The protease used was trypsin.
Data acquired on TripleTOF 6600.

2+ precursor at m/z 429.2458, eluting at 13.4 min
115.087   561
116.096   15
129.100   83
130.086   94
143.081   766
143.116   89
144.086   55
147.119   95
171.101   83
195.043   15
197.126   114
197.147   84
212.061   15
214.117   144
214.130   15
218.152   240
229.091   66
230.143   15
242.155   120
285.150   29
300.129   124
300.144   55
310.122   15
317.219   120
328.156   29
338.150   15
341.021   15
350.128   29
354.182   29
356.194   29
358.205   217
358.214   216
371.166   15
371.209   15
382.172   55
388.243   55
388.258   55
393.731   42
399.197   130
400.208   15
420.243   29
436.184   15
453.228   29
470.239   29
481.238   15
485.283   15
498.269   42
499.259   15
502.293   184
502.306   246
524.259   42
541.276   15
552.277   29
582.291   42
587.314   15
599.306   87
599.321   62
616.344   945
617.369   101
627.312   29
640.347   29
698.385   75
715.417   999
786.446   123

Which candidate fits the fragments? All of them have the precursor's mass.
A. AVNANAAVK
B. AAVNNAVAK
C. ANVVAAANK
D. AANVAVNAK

B, peptide AAVNNAVAK.

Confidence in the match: 0.99
Peak assignments:
147.119: y1
218.152: y2
317.219: y3
388.258: y4
502.293: y5
616.344: y6
715.417: y7
358.205: y7 2+
786.446: y8
393.731: y8 2+
143.081: b2
242.155: b3
356.194: b4
470.239: b5
541.276: b6
640.347: b7
129.100: y1-H2O
130.086: y1-NH3
485.283: y5-NH3
599.321: y6-NH3
698.385: y7-NH3
524.259: b6-NH3
115.087: a2
420.243: prec-H2O 2+
214.117: VN internal
229.091: NN internal
300.129: NNA internal
399.197: AVNN internal
144.086: b2 isotope